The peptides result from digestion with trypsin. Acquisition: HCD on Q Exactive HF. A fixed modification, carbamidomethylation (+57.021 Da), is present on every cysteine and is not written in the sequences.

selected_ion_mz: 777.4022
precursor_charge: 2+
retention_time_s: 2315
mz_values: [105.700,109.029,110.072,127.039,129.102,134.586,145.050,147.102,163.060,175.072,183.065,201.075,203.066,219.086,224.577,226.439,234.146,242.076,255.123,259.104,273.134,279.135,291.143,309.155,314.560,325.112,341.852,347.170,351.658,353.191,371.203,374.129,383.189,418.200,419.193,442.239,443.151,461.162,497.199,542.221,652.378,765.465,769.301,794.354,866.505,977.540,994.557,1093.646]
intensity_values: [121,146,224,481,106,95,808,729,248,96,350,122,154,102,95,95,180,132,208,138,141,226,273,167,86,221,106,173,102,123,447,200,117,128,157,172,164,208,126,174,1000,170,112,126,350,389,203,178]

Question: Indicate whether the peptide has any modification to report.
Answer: Negative.

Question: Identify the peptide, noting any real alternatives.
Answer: DSGNSVQTLPLAHSK
Match probability: 99%

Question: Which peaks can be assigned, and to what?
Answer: 234.146: y2; 371.203: y3; 442.239: y4; 652.378: y6; 765.465: y7; 866.505: y8; 994.557: y9; 1093.646: y10; 203.066: b2; 374.129: b4; 461.162: b5; 129.102: y1-H2O; 353.191: y3-H2O; 977.540: y9-NH3; 242.076: b3-H2O; 443.151: b5-H2O; 542.221: b6-H2O; 175.072: a2; 259.104: internal SGN; 110.072: H immonium

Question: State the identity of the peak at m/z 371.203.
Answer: Identity of m/z 371.203: y3 - the last 3 residues (HSK), charge 1+.

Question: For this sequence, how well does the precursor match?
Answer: Against the calculated m/z of 777.3995, the error is +3.4 ppm.